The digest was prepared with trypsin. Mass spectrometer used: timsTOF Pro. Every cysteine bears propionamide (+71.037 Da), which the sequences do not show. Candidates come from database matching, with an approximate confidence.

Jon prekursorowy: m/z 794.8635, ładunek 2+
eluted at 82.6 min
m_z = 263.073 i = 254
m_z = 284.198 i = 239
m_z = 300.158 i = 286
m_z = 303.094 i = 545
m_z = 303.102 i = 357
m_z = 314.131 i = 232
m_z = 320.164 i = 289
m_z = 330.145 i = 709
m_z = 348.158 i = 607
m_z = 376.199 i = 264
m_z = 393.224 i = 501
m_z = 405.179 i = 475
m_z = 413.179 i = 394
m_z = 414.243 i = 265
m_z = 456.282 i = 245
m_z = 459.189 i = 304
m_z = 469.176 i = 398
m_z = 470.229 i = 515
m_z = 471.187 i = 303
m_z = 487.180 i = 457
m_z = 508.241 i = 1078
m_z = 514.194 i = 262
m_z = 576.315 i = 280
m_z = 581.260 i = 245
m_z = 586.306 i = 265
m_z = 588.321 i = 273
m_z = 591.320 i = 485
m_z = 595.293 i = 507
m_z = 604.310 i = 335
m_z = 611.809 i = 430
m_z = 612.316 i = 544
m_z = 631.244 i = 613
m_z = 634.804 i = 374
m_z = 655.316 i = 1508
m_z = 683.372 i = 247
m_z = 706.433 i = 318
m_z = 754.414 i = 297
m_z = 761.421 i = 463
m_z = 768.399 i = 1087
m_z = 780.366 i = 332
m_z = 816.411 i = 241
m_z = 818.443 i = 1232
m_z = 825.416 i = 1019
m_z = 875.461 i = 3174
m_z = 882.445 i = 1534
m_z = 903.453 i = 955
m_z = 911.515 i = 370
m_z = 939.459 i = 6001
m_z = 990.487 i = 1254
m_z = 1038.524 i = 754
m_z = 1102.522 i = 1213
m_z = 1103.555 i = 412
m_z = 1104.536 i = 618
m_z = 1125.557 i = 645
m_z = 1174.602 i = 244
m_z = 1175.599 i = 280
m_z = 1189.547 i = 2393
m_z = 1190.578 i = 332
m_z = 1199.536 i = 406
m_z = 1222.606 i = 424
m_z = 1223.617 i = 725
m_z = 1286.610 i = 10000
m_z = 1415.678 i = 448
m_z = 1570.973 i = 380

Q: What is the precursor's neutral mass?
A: A neutral mass of 1587.712 Da follows from (m/z − 1.00728) × 2.

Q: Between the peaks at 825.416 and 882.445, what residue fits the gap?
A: Spacing 57.029 -> glycine (G), residue mass 57.021.

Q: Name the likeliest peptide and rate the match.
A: [Acetyl]-MEPSYGGGLFDM[Oxidation]VK 99%

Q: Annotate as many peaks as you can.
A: 393.22 [y3], 508.24 [y4], 655.32 [y5], 768.40 [y6], 825.42 [y7], 882.45 [y8], 939.46 [y9], 470.23 [y9++], 1102.52 [y10], 1189.55 [y11], 595.29 [y11++], 1286.61 [y12], 1415.68 [y13], 303.10 [b2], 487.18 [b4], 761.42 [y7-CH4SO], 818.44 [y8-CH4SO], 875.46 [y9-CH4SO], 1038.52 [y10-CH4SO], 1125.56 [y11-CH4SO], 1222.61 [y12-CH4SO], 634.80 [y12-H2O++], 469.18 [b4-H2O], 459.19 [a4], 330.15 [int PSY-H2O], 348.16 [int PSY], 405.18 [int PSYG]
Further peaks fit a co-eluting peptide: LAVEALSSLDGDLAGR, charge 2, m/z 793.93; its peaks: 284.20 [b3], 903.45 [y9], 990.49 [y10], 1174.60 [y12]